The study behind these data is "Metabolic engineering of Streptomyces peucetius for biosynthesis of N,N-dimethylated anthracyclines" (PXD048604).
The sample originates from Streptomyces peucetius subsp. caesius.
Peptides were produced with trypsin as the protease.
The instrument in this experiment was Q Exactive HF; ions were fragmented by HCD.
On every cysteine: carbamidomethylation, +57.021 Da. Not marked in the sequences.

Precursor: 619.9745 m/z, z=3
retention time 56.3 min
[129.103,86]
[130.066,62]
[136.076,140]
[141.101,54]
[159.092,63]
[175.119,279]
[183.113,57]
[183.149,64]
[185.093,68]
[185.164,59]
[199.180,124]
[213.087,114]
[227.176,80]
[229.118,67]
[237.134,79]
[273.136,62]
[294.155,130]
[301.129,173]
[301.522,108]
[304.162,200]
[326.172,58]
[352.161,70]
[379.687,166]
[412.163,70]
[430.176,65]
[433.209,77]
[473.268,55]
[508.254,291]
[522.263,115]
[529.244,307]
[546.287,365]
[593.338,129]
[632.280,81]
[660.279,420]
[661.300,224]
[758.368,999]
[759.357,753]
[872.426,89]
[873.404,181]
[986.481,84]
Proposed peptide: HYEVMVILDPDLEER
Estimated probability: 0.99
Elemental formula: C82H128N20O27S
Precursor error: +2.1 ppm
Intensity explained: 74%
Backbone bonds with an ion: 12 of 14
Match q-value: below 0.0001
Protein match: Small ribosomal subunit protein bS6 (rpsF, A0ABY6IBE3)
Position in protein: 3-17
Observed mass: 1856.902 Da
Stretches of unproven order: H1-Y2, P10-D11
Peak identities:
136.08 → Imm-Y
175.12 → y1+
185.09 → DP-CO internal
199.18 → IL-CO internal
213.09 → DP internal
227.18 → IL internal
229.12 → EV internal
273.14 → a2+
301.13 → b2+
304.16 → y2+
326.17 → LDP internal
379.69 → y6++
412.16 → b3-H2O+
430.18 → b3+
433.21 → y3+
529.24 → b4+
546.29 → y4+
660.28 → b5+
758.37 → y6+
759.36 → b6+
872.43 → b7+
873.40 → y7+
986.48 → y8+